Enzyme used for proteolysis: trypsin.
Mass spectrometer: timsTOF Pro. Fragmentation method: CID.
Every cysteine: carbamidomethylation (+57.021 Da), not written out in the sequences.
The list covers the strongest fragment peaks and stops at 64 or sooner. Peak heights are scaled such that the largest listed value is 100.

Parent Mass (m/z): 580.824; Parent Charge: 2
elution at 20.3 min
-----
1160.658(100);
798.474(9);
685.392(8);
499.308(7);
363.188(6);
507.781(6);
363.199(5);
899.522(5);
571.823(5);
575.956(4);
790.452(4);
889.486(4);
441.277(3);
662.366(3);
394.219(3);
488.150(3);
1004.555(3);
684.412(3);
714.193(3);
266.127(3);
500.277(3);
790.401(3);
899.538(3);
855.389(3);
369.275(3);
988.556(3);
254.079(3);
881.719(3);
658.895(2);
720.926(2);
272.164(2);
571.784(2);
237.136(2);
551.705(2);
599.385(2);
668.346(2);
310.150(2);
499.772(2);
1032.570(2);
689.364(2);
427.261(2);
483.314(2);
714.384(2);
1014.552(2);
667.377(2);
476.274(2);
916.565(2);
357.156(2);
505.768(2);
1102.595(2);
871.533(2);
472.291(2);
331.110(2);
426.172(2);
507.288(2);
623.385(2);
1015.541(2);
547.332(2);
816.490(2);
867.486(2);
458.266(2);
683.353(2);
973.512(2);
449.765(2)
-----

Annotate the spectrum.
363.188 = y(3) +TDK; 476.274 = y(4) +L; 662.366 = y(5) +W; 1004.555 = y(8) +KVD; 499.308 = b(4); 685.392 = b(5) +W; 798.474 = b(6) +L; 899.522 = b(7) +T; 1014.552 = b(8) +D; 507.781 = b(8)++; 458.266 = y(4)-H2O; 667.377 = b(5)-H2O; 871.533 = a(7); 571.823 = parent-H2O++; 1160.658 = parent

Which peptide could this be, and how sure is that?
RKVDWLTDK
ID confidence: 99%

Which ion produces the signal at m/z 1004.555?
Ion: y(8). m/z: 1004.555. Corresponds to the last 8 residues (KVDWLTDK), charge 1+.

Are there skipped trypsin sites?
The sequence shows 2: after R1 and K2.